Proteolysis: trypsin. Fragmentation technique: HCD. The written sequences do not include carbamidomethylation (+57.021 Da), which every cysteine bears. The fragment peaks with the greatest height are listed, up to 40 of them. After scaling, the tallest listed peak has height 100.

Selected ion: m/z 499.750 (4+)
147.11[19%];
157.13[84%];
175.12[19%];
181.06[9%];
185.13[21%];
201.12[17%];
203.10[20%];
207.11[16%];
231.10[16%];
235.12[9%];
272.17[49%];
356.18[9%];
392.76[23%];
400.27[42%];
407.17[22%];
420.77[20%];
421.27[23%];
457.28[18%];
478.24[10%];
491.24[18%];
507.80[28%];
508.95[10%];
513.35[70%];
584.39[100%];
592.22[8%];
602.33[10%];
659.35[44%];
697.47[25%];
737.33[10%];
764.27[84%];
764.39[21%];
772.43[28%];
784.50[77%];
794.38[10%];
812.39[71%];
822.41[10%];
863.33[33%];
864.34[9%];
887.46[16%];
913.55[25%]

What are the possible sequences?
EDMPHGDVTTESLALKPR (confidence 99%)

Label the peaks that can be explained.
- 157.13: internal LA-CO
- 175.12: y1
- 185.13: internal LA
- 201.12: internal VT
- 203.10: internal TT
- 231.10: internal TE
- 235.12: internal PH
- 272.17: y2
- 392.76: y7++
- 400.27: y3
- 407.17: internal PHGD
- 457.28: y8++
- 507.80: y9++
- 513.35: y4
- 584.39: y5
- 592.22: b5-H2O
- 697.47: y6
- 764.27: b7-H2O
- 784.50: y7
- 863.33: b8-H2O
- 913.55: y8

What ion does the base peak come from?
At m/z 584.39 the ion is y5, which denotes the last 5 residues (ALKPR), charge 1+.

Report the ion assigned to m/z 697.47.
The peak at m/z 697.47 is the ion y6, which here means the last 6 residues (LALKPR), charge 1+.

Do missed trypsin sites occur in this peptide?
The peptide contains none.